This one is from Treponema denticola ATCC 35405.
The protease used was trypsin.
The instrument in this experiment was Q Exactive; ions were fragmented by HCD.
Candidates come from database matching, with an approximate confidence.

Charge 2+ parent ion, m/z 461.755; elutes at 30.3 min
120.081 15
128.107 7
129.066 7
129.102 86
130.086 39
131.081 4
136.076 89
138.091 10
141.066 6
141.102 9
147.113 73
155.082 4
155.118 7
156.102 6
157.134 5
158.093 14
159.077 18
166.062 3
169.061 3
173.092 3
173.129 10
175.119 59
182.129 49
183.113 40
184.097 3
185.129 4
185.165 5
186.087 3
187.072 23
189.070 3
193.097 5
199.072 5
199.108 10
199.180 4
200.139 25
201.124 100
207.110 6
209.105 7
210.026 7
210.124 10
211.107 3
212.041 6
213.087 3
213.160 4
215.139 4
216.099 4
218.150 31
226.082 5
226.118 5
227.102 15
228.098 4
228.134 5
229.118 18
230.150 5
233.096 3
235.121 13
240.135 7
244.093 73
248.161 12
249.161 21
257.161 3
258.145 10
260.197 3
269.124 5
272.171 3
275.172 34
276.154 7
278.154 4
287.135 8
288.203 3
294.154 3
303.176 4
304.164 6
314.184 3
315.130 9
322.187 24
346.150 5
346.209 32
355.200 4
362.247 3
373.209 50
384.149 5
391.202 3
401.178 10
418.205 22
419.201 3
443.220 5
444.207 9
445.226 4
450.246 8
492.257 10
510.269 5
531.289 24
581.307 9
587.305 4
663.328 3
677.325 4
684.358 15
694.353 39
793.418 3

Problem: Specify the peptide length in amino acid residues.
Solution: Peptide length = 8 residues.

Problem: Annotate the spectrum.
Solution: 129.10: y1-H2O; 130.09: y1-NH3; 147.11: y1; 201.12: a2; 211.11: b2-H2O; 229.12: b2; 258.15: y2-H2O; 276.15: y2; 322.19: int(LAH); 355.20: y3-H2O; 373.21: y3; 492.26: y4-H2O; 510.27: y4; 581.31: y5

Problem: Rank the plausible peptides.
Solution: DLLAHPEK
Probability correct: 0.99

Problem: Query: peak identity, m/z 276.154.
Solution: For m/z 276.154, the assignment is y2: the last 2 residues (EK), charge 1+.

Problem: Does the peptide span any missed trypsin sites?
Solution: None.

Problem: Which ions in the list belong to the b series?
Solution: b2.